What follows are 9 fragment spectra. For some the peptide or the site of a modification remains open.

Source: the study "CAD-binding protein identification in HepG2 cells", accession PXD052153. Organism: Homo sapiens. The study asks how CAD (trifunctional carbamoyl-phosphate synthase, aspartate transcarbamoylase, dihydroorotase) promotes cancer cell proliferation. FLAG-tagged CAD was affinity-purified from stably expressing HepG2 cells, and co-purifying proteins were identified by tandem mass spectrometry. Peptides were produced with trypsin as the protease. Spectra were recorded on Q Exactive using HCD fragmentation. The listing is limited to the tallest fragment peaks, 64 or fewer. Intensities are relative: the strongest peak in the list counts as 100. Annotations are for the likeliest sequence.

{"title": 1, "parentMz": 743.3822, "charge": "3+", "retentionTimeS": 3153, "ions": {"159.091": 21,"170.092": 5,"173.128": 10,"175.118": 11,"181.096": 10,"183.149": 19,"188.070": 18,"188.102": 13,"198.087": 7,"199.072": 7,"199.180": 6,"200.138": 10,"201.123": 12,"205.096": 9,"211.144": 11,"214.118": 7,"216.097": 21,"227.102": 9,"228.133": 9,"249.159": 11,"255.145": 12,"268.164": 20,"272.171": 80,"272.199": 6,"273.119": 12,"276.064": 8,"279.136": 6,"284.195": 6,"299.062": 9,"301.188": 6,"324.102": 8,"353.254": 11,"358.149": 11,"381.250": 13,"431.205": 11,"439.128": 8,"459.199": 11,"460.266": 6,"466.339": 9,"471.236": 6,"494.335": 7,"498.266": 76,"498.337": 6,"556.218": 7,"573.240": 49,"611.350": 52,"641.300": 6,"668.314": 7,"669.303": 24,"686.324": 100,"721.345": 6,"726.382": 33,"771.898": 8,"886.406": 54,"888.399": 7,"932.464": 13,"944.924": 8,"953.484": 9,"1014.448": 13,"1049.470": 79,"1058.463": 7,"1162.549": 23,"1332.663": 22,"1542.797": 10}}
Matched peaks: 175.118 -> y1 +R, 272.171 -> y2 +P, 498.266 -> y4 +PE, 611.350 -> y5 +L, 726.382 -> y6 +D, 886.406 -> y7 +C(+57.02), 1049.470 -> y8 +Y, 1162.549 -> y9 +L, 1332.663 -> y11 +GL, 1542.797 -> y13 +PI, 771.898 -> y13++, 216.097 -> b2 +(+57.02)-SA, 273.119 -> b3 +G, 459.199 -> b4 +W, 573.240 -> b5 +N, 686.324 -> b6 +I, 953.484 -> b9 +PIG, 255.145 -> y2-NH3, 198.087 -> b2-H2O, 556.218 -> b5-NH3, 668.314 -> b6-H2O, 669.303 -> b6-NH3, 188.102 -> a2, 431.205 -> a4, 183.149 -> IP-CO internal, 200.138 -> NI-CO internal, 211.144 -> IP internal, 227.102 -> PE internal, 228.133 -> NI internal, 268.164 -> PIG internal, 276.064 -> C(+57.02)D internal, 284.195 -> IGL internal, 324.102 -> YC(+57.02) internal, 358.149 -> GWN internal, 381.250 -> IPIG internal, 439.128 -> YC(+57.02)D internal, 471.236 -> GWNI internal, 494.335 -> PIGLL internal, 159.091 -> W immonium
Proposed peptide: (+57.02)-SAGWNIPIGLLYC(+57.02)DLPEPR (70%)

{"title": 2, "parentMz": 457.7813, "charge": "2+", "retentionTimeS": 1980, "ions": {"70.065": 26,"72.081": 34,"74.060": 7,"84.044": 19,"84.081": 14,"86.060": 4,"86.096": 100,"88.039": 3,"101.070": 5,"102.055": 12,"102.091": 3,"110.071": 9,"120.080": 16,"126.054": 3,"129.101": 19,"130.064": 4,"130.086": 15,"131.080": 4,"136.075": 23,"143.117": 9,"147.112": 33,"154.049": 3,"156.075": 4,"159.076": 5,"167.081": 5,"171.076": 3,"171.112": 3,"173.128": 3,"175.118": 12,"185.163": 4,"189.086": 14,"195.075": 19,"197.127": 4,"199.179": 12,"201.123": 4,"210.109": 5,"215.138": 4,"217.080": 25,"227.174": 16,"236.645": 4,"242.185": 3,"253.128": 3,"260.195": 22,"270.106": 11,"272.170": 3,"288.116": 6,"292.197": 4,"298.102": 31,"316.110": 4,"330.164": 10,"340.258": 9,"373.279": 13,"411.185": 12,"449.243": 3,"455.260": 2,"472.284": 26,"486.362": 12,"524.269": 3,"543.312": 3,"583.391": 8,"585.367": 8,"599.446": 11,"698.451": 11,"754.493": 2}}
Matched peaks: 147.112 -> y1 +K, 260.195 -> y2 +I, 373.279 -> y3 +L, 486.362 -> y4 +L, 599.446 -> y5 +I, 316.110 -> b2 +(+57.02)-EE, 129.101 -> y1-H2O, 130.086 -> y1-NH3, 242.185 -> y2-H2O, 298.102 -> b2-H2O, 411.185 -> b3-H2O, 524.269 -> b4-H2O, 159.076 -> a1, 288.116 -> a2, 340.258 -> ILL internal, 84.044 -> E-H2O immonium, 84.081 -> K-NH3 immonium, 86.096 -> L/I immonium, 102.055 -> E immonium
Proposed peptide: (+57.02)-EEILLIK (75%)

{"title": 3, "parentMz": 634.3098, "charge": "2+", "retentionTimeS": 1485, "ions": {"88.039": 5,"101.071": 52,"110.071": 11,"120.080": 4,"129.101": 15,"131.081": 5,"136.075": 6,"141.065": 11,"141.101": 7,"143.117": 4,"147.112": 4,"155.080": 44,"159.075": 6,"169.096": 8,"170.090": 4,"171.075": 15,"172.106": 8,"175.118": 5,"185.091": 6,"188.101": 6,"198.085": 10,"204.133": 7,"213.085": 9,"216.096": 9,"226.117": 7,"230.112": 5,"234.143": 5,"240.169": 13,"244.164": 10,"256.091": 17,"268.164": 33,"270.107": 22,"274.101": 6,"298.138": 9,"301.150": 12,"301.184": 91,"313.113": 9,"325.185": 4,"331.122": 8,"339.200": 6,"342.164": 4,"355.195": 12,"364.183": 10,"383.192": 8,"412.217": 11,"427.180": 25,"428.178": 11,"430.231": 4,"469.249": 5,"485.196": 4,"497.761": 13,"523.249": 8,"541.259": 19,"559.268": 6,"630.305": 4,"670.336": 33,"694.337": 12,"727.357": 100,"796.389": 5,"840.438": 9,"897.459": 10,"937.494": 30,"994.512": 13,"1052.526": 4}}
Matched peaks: 147.112 -> y1 +K, 244.164 -> y2 +P, 430.231 -> y3 +E(+57.02), 559.268 -> y4 +E, 630.305 -> y5 +A, 727.357 -> y6 +P, 364.183 -> y6++, 840.438 -> y7 +L, 897.459 -> y8 +G, 994.512 -> y9 +P, 497.761 -> y9++, 159.075 -> b2 +AS, 274.101 -> b3 +D, 428.178 -> b5 +PG, 541.259 -> b6 +L, 129.101 -> y1-H2O, 412.217 -> y3-H2O, 141.065 -> b2-H2O, 256.091 -> b3-H2O, 523.249 -> b6-H2O, 131.081 -> a2, 268.164 -> PGL internal, 270.107 -> DPG internal, 298.138 -> PAE internal, 339.200 -> GLPA internal, 383.192 -> DPGL internal, 88.039 -> D immonium
Proposed peptide: ASDPGLPAEE(+57.02)PK (45%) or ASDPGLPAE(+57.02)EPK (5%)
These differ only in where the modification sits.

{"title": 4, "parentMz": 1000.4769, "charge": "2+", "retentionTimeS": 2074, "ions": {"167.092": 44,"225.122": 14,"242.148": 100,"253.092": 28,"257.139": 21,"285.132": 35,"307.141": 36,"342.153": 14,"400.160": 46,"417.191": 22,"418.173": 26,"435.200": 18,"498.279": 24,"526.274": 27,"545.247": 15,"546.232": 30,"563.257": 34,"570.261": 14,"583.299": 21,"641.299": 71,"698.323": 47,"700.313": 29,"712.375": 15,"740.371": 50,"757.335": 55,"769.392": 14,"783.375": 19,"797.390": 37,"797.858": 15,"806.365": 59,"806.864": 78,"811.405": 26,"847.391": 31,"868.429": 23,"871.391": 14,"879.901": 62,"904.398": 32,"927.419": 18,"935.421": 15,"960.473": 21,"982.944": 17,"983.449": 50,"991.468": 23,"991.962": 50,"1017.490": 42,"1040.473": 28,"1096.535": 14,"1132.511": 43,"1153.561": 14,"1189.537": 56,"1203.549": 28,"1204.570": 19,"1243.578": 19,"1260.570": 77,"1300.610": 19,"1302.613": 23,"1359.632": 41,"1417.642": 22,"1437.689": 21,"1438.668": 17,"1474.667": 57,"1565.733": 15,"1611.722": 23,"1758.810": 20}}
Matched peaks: 307.141 -> y2 +C(+57.02)K, 435.200 -> y3 +Q, 563.257 -> y4 +Q, 757.335 -> y5 +H(+57.02), 904.398 -> y6 +F, 1017.490 -> y7 +I, 1132.511 -> y8 +D, 1189.537 -> y9 +G, 1260.570 -> y10 +A, 1359.632 -> y11 +V, 1474.667 -> y12 +D, 1611.722 -> y13 +H, 806.365 -> y13++, 1758.810 -> y14 +F, 879.901 -> y14++, 242.148 -> b2 +LQ, 526.274 -> b4 +FH, 641.299 -> b5 +D, 740.371 -> b6 +V, 811.405 -> b7 +A, 868.429 -> b8 +G, 983.449 -> b9 +D, 1096.535 -> b10 +I, 1437.689 -> b12 +FH(+57.02), 1565.733 -> b13 +Q, 783.375 -> b13++, 847.391 -> b14++ +Q, 927.419 -> b15++ +C(+57.02), 417.191 -> y3-H2O, 418.173 -> y3-NH3, 545.247 -> y4-H2O, 546.232 -> y4-NH3, 797.858 -> y13-NH3++, 871.391 -> y14-NH3++, 935.421 -> y15-NH3++, 225.122 -> b2-NH3, 498.279 -> a4, 712.375 -> a6, 991.468 -> precursor-H2O++, 991.962 -> precursor-NH3++, 253.092 -> HD internal, 257.139 -> FH-CO internal, 285.132 -> FH internal, 342.153 -> FH(+57.02) internal, 400.160 -> FHD internal, 570.261 -> DIFH(+57.02) internal, 583.299 -> IFH(+57.02)Q internal, 806.864 -> y13++ isotope
Proposed peptide: LQFHDVAGDIFH(+57.02)QQC(+57.02)K (75%)

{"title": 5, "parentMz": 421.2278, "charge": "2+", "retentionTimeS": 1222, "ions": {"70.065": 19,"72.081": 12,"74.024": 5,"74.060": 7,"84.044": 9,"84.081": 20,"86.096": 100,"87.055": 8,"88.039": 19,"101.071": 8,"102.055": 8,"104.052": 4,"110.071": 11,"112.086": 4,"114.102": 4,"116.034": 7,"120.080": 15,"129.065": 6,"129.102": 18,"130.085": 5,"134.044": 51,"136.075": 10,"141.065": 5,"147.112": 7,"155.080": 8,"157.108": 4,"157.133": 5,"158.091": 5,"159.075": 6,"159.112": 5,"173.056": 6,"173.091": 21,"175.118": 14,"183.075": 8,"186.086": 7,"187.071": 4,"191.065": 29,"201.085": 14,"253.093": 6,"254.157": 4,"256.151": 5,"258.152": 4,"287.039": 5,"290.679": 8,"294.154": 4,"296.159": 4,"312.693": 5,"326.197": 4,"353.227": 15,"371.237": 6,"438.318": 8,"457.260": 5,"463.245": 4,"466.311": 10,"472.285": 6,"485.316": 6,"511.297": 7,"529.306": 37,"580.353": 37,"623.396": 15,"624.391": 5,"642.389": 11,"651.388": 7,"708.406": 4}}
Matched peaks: 134.044 -> y1 +D, 191.065 -> y2 +G, 254.157 -> b2 +RP, 353.227 -> b3 +V, 466.311 -> b4 +I, 580.353 -> b5 +N, 290.679 -> b5++, 651.388 -> b6 +A, 326.197 -> b6++, 708.406 -> b7 +G, 116.034 -> y1-H2O, 173.056 -> y2-H2O, 438.318 -> a4, 623.396 -> a6, 101.071 -> AG-CO internal, 129.065 -> AG internal, 158.091 -> NA-CO internal, 186.086 -> NA internal, 70.065 -> P immonium, 72.081 -> V immonium, 86.096 -> L/I immonium, 87.055 -> N immonium, 88.039 -> D immonium, 112.086 -> R-NH3 immonium
Proposed peptide: RPVINAGD (98%)
Backbone bonds with an ion: 6 of 7; Species: Homo sapiens; Residues the ladder does not order: R1-P2

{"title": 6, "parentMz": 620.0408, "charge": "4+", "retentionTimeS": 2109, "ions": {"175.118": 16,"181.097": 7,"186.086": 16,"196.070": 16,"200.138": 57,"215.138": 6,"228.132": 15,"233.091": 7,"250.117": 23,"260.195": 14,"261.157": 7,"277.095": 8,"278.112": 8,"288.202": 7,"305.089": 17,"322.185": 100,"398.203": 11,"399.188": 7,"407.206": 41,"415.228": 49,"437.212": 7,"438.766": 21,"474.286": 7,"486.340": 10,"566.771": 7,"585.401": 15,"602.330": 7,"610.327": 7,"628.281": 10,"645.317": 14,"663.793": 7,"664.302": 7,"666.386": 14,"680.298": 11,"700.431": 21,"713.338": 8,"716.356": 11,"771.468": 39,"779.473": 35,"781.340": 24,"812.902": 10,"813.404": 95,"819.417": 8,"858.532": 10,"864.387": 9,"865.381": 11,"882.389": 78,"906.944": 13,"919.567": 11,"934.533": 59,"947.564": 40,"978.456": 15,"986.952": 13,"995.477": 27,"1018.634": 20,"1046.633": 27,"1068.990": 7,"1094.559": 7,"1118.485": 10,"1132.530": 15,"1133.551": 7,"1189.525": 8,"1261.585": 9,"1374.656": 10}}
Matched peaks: 175.118 -> y1 +R, 322.185 -> y2 +F, 437.212 -> y3 +D, 680.298 -> y5 +NE, 781.340 -> y6 +T, 882.389 -> y7 +T, 995.477 -> y8 +I, 1132.530 -> y9 +H, 566.771 -> y9++, 1261.585 -> y10 +E, 1374.656 -> y11 +L, 812.902 -> y13++ +HL, 906.944 -> y15++ +ST, 986.952 -> y16++ +C(+57.02), 228.132 -> b2 +(+57.02)-VA, 864.387 -> y7-H2O, 978.456 -> y8-NH3, 664.302 -> b11-H2O++, 200.138 -> a2
Proposed peptide: (+57.02)-VANYC(+57.02)STHLLEHITTNEDFR (55%)

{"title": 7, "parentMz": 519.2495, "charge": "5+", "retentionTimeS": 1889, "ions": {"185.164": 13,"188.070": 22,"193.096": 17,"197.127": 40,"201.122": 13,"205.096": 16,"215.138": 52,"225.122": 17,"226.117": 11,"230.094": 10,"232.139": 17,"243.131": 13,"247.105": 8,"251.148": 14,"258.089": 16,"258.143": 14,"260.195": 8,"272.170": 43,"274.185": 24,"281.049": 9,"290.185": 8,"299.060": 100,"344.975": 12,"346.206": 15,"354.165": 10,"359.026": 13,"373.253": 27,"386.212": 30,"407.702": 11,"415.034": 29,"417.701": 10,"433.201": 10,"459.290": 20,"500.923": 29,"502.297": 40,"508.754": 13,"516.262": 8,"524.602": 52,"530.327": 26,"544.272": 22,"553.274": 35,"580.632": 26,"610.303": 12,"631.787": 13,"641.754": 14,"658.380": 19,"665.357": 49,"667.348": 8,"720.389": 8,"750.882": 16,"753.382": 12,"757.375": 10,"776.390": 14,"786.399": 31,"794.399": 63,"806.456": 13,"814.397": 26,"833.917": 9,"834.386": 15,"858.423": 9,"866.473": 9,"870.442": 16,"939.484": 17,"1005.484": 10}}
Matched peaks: 386.212 -> y3 +PNR, 610.303 -> y5 +SH, 757.375 -> y6 +F, 858.423 -> y7 +T, 1005.484 -> y8 +F, 631.787 -> y10++ +PC(+57.02), 251.148 -> b2 +LH, 834.386 -> b6, 417.701 -> b6++, 553.274 -> b9++ +LSA, 508.754 -> b8-H2O++, 544.272 -> b9-H2O++
Proposed peptide: LHNFH(+57.02)QLSAPQPC(+57.02)FTFSHPNR (35%)

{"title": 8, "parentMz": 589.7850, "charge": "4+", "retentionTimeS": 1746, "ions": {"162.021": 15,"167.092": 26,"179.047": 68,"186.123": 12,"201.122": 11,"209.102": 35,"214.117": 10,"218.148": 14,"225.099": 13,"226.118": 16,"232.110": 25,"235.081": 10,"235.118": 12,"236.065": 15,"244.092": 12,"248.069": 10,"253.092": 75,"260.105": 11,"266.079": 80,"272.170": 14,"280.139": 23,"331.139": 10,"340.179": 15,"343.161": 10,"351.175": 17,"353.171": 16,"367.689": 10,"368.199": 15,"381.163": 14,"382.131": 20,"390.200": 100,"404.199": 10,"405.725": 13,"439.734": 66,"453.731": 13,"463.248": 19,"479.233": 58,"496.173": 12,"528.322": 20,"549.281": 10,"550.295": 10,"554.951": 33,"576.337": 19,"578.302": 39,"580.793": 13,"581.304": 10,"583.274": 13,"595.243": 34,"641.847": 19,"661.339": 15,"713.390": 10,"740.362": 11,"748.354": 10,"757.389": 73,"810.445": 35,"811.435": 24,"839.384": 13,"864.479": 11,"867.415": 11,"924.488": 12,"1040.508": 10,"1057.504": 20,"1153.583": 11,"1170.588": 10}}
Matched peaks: 179.047 -> y1 +C(+57.02), 266.079 -> y2 +S, 209.102 -> b2 +AH, 280.139 -> b3 +A, 351.175 -> b4 +A, 479.233 -> b5 +Q, 578.302 -> b6 +V, 340.179 -> b7++ +T, 839.384 -> b8 +C(+57.02), 248.069 -> y2-H2O, 661.339 -> b7-H2O, 331.139 -> C(+57.02)VA internal
Proposed peptide: AHAAQVTC(+57.02)VAASPHKDSVFLSC(+57.02) (90%)
Backbone bonds with an ion: 9 of 21; Species: Homo sapiens; Residues the ladder does not order: A1-H2, V9-L20

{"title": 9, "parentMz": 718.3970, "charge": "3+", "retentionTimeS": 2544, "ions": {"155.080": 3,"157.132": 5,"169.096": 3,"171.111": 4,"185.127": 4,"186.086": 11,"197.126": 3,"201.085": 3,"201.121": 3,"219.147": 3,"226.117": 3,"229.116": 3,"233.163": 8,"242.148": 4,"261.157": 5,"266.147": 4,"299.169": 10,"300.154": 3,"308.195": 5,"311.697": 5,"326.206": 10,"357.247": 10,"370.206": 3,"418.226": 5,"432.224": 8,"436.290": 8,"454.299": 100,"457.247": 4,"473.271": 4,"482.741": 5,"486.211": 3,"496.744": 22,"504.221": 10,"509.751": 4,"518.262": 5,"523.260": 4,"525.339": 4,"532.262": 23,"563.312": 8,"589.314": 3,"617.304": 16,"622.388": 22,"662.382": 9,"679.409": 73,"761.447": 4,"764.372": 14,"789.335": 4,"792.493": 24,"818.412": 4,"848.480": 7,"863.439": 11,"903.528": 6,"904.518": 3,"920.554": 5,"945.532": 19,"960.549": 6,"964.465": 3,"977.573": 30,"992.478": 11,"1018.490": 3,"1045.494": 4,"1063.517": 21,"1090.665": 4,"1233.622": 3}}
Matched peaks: 357.247 -> y3 +PLK, 454.299 -> y4 +P, 525.339 -> y5 +A, 622.388 -> y6 +P, 311.697 -> y6++, 679.409 -> y7 +G, 792.493 -> y8 +I, 920.554 -> y9 +Q, 977.573 -> y10 +G, 1090.665 -> y11 +L, 504.221 -> b3 +C(+57.02)TK(+114.03), 617.304 -> b4 +L, 764.372 -> b5 +F, 863.439 -> b6 +V, 432.224 -> b6++, 992.478 -> b7 +E, 496.744 -> b7++, 1063.517 -> b8 +A, 532.262 -> b8++, 1233.622 -> b10 +LG, 436.290 -> y4-H2O, 662.382 -> y7-NH3, 903.528 -> y9-NH3, 960.549 -> y10-NH3, 486.211 -> b3-H2O, 1045.494 -> b8-H2O, 523.260 -> b8-H2O++, 157.132 -> AL-CO internal, 169.096 -> PA internal, 171.111 -> LG internal, 185.127 -> AL internal, 186.086 -> GQ internal, 300.154 -> VEA internal, 308.195 -> PPL internal
Proposed peptide: C(+57.02)TK(+114.03)LFVEALGQIGPAPPLK (85%)
Backbone bonds with an ion: 14 of 18; Species: Homo sapiens; Residues the ladder does not order: C1-K3, P17-K19